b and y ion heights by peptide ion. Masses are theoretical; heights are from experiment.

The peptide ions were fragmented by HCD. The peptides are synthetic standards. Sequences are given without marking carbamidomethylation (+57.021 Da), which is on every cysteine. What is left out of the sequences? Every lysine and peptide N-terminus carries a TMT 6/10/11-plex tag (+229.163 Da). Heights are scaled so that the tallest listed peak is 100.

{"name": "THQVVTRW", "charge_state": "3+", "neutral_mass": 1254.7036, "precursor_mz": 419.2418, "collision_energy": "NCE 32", "mz": [205.097,234.642,281.161,298.671,331.218,348.206,361.198,462.246,463.254,468.277,561.314,596.335,660.383,695.404,788.441], "h": [12,13,2,54,32,8,5,39,10,100,100,15,66,2,20], "assignment": ["y1","b2 2+","y4 2+","b3 2+","b1","b4 2+","y2","y3","y7 2+","b2","y4","b3","y5","b4","y6"]}

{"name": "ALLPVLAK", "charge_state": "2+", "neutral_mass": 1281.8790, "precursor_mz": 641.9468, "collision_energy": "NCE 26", "mz": [301.207,376.276,378.763,414.291,447.313,527.375,560.397,659.465,723.497,756.518,836.581,869.602,907.618,982.686], "h": [14,11,2,26,8,100,7,3,6,98,7,18,5,12], "assignment": ["b1","y1","y5 2+","b2","y2","b3","y3","y4","b5","y5","b6","y6","b7","y7"]}

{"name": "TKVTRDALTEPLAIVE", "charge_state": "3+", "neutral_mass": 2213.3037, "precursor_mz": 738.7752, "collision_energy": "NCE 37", "mz": [148.060,247.129,522.850,580.364,615.882,672.424,722.948,787.469,835.996,892.538,928.056,984.598,1573.931], "h": [20,30,2,13,3,7,12,90,40,87,100,10,3], "assignment": ["y1","y2","b5 2+","b6 2+","b7 2+","b8 2+","b9 2+","b10 2+","b11 2+","b12 2+","b13 2+","b14 2+","b10"]}

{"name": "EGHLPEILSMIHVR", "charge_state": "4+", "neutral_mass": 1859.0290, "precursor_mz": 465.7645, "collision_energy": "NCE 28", "mz": [175.119,206.127,262.669,274.187,277.150,328.189,333.692,359.213,371.705,382.219,398.894,411.246,416.234,428.247,436.588,446.740,484.789,503.282,524.330,549.310,553.293,559.824,597.837,603.340,654.379,655.371,666.377,668.860,725.402,742.403,855.487,968.571,1097.614], "h": [7,14,6,12,58,2,18,2,6,2,74,48,11,6,4,23,8,24,21,7,100,11,39,13,1,13,32,1,2,35,19,13,5], "assignment": ["y1","y3 2+","y4 2+","y2","b3 2+","y5 2+","b4 2+","b1","y6 2+","b5 2+","y10 3+","y3","b2","y7 2+","y11 3+","b6 2+","y8 2+","b7 2+","y4","y9 2+","b3","b8 2+","y10 2+","b9 2+","y11 2+","y5","b4","b10 2+","b11 2+","y6","y7","y8","y9"]}

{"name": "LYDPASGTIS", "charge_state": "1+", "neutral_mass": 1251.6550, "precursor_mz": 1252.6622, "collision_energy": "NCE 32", "mz": [343.254,506.318,621.345,632.325,718.397,789.434,876.466,933.488,1034.536,1147.620], "h": [11,10,100,5,3,9,6,5,12,7], "assignment": ["b1","b2","b3","y7","b4","b5","b6","b7","b8","b9"]}

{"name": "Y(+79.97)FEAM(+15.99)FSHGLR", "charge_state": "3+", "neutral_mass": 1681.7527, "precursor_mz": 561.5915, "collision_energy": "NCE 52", "mz": [175.119,241.645,285.161,288.203,345.224,473.200,482.283,569.315,620.268,716.384,749.311,820.348], "h": [57,17,2,7,51,100,22,21,41,6,50,13], "assignment": ["y1","y4 2+","y5 2+","y2","y3","b1","y4","y5","b2","y6","b3","b4"]}

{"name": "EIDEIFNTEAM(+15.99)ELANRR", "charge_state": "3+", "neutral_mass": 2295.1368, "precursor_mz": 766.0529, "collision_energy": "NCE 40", "mz": [175.119,258.654,315.196,331.220,359.213,379.717,445.263,472.297,516.300,587.324,716.366,758.427,829.450,976.519,1090.562,1191.609,1320.652,1391.689], "h": [29,2,13,12,21,5,1,10,3,46,100,3,63,22,9,2,2,1], "assignment": ["y1","y4 2+","y5 2+","y2","b1","y6 2+","y3","b2","y4","b3","b4","y6","b5","b6","b7","b8","b9","b10"]}

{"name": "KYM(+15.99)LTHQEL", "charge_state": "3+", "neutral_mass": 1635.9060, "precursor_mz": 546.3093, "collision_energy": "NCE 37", "mz": [132.102,261.145,294.218,375.749,389.203,449.267,505.809,526.262,556.333,587.428,624.862,688.892,740.394,750.491,753.413,1010.611,1111.659], "h": [29,2,9,10,5,25,38,8,100,5,77,4,4,2,1,1,6], "assignment": ["y1","y2","b1 2+","b2 2+","y3","b3 2+","b4 2+","y4","b5 2+","b1","b6 2+","b7 2+","y6","b2","b8 2+","b4","b5"]}

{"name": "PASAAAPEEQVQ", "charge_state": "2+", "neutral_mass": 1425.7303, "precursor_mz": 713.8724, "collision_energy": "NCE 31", "mz": [147.076,246.145,374.203,398.260,485.292,556.329,627.366,698.403,729.341,924.499,1053.541,1181.600,1280.668], "h": [23,18,1,2,2,7,26,100,5,12,12,14,6], "assignment": ["y1","y2","y3","b2","b3","b4","b5","b6","y6","b8","b9","b10","b11"]}

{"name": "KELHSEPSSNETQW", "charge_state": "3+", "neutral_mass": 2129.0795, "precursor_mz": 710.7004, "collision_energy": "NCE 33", "mz": [205.097,333.156,358.739,415.281,434.203,483.810,527.326,587.428,591.848,640.374,683.890,716.471,727.406,784.428,829.555,848.949,899.473,963.502,966.614,1053.646,1182.688], "h": [17,10,3,3,2,18,12,3,100,8,19,4,14,42,4,52,19,12,5,2,11], "assignment": ["y1","y2","b2 2+","b3 2+","y3","b4 2+","b5 2+","b1","b6 2+","b7 2+","b8 2+","b2","b9 2+","b10 2+","b3","b11 2+","b12 2+","b13 2+","b4","b5","b6"]}

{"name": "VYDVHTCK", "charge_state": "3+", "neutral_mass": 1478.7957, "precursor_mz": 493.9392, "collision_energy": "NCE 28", "mz": [319.181,329.239,376.276,387.710,422.232,437.244,472.756,492.302,536.306,552.771,607.329,637.354,706.397,774.413,843.456], "h": [5,3,11,22,24,73,10,2,27,2,100,52,34,2,2], "assignment": ["y3 2+","b1","y1","y4 2+","b5 2+","y5 2+","b6 2+","b2","y2","b7 2+","b3","y3","b4","y4","b5"]}

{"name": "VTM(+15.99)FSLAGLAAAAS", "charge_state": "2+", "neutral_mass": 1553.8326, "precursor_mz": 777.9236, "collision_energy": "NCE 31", "mz": [177.087,329.239,577.322,724.390,811.422,924.506,995.543,1052.565,1165.649,1236.686,1307.723], "h": [9,12,9,12,21,21,21,100,15,9,6], "assignment": ["y2","b1","b3","b4","b5","b6","b7","b8","b9","b10","b11"]}